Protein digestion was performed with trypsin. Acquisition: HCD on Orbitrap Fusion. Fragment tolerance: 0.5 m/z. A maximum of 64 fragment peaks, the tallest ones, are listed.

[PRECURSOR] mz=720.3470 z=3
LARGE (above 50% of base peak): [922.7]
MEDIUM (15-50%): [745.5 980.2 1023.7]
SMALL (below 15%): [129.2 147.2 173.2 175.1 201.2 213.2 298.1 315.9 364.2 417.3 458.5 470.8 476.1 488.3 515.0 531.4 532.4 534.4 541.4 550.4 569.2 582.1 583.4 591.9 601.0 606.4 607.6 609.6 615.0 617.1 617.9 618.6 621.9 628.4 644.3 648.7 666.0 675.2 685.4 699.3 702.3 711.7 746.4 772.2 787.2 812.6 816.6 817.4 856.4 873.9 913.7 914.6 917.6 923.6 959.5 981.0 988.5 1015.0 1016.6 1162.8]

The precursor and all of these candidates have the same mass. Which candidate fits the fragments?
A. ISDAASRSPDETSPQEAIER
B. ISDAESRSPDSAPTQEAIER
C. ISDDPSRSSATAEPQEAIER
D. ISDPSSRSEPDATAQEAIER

D, peptide ISDPSSRSEPDATAQEAIER. Number of matched b and y ions: 12 for A, 11 for B, 15 for C and 19 for D.

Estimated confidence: 99%
Ion assignments: 173.2 a2; 201.2 b2; 298.1 b3-H2O; 417.3 y3; 488.3 y4; 601.0 y11(2+); 621.9 b12(2+); 745.5 y6; 746.4 y6+i; 816.6 y7; 817.4 y7+i; 913.7 y17-H2O(2+); 917.6 y8; 922.7 y17(2+); 959.5 b9; 980.2 y18(2+); 988.5 y9; 1023.7 y19(2+)